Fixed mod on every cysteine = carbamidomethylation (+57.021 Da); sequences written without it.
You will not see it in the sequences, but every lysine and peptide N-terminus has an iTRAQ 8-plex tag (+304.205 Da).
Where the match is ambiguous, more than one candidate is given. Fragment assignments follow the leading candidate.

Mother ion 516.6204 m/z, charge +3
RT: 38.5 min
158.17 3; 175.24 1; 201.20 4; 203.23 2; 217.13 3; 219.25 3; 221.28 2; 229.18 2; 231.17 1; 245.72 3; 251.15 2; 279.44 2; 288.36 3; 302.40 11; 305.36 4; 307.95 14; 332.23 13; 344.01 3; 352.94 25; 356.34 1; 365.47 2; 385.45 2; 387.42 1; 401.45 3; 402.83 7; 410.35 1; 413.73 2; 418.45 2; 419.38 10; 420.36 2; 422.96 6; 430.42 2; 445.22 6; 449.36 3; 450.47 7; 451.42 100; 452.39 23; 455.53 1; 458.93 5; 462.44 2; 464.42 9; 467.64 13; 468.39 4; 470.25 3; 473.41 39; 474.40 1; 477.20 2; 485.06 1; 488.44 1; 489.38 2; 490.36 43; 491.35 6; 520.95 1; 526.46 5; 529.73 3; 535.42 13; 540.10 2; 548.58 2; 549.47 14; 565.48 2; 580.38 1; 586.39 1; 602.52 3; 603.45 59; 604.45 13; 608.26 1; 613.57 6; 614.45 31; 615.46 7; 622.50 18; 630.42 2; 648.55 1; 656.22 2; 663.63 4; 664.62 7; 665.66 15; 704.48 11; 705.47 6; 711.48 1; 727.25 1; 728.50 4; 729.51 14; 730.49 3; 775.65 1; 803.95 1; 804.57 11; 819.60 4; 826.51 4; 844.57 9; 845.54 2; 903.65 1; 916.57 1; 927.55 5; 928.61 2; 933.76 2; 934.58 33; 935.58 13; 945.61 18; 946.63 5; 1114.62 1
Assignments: 451.42 y1 | 614.45 y2 | 307.95 y2++ | 729.51 y3 | 844.57 y4 | 422.96 y4++ | 945.61 y5 | 473.41 y5++ | 419.38 b1 | 490.36 b2 | 603.45 b3 | 302.40 b3++ | 704.48 b4 | 352.94 b4++ | 819.60 b5 | 934.58 b6 | 467.64 b6++ | 549.47 b7++ | 826.51 y4-H2O | 927.55 y5-H2O | 464.42 y5-H2O++ | 420.36 b1 iso1 | 452.39 y1 iso1 | 491.35 b2 iso1 | 604.45 b3 iso1 | 615.46 y2 iso1 | 705.47 b4 iso1 | 730.49 y3 iso1 | 845.54 y4 iso1 | 928.61 y5-H2O iso1 | 935.58 b6 iso1 | 946.63 y5 iso1
Best match: NAITDDYK (very strong, 99%)
Mods: only the fixed ones | Molecular formula: C54[13C]14H110N16[15N]2O22 | Calculated monoisotopic mass: 1546.8452 Da | Intensity explained: 71% | Backbone bonds with an ion: 7 of 7 | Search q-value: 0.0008 | Protein match: non-specific serine/threonine protein kinase (Mapkapk2, Q80ZF4) | Position in protein: 43-50 | Observed mass: 1546.839 Da | Order taken from the database: none

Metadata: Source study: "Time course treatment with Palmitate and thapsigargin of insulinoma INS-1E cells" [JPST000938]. Species sampled: Rattus rattus. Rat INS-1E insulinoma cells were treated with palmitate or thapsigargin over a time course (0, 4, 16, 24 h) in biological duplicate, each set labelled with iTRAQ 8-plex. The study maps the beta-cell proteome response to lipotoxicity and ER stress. The sample: material: INS-1E insulinoma cells; strain: INS-1E. Digestion was done with trypsin. Fragmentation: CID; instrument: LTQ Orbitrap Velos. Low-resolution MS/MS; allow 0.5 m/z on fragment masses.